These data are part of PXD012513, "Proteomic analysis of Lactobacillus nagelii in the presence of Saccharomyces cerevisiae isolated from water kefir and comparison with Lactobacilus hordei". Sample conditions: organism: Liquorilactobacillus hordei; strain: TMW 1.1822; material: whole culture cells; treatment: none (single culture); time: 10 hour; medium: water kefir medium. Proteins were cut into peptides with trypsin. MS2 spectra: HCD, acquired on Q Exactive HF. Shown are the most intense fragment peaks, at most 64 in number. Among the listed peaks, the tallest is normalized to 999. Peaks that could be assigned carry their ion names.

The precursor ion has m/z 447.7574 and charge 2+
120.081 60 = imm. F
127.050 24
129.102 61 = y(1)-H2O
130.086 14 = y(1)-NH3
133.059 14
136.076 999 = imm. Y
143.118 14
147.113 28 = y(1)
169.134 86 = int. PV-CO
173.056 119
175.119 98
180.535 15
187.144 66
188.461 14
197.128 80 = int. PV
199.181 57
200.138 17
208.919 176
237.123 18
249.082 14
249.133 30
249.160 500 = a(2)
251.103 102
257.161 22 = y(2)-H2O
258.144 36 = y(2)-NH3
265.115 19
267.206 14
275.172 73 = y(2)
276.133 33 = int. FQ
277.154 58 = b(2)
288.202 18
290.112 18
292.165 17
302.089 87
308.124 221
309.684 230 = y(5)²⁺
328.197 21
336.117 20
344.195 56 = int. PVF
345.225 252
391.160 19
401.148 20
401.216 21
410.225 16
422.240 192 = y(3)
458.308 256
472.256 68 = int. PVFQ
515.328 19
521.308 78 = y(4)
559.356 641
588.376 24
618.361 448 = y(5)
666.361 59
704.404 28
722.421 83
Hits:
1) LYPVFQK, probability 98%
Elemental formula: C45H67N9O10
Theoretical neutral mass: 893.5011 Da
Backbone bonds with an ion: 5 of 6
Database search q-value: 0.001
Protein match: Hydrolase (BSQ49_11555, A0A3S6QS78)
Protein's organism: Liquorilactobacillus hordei
Measured neutral mass: 893.500 Da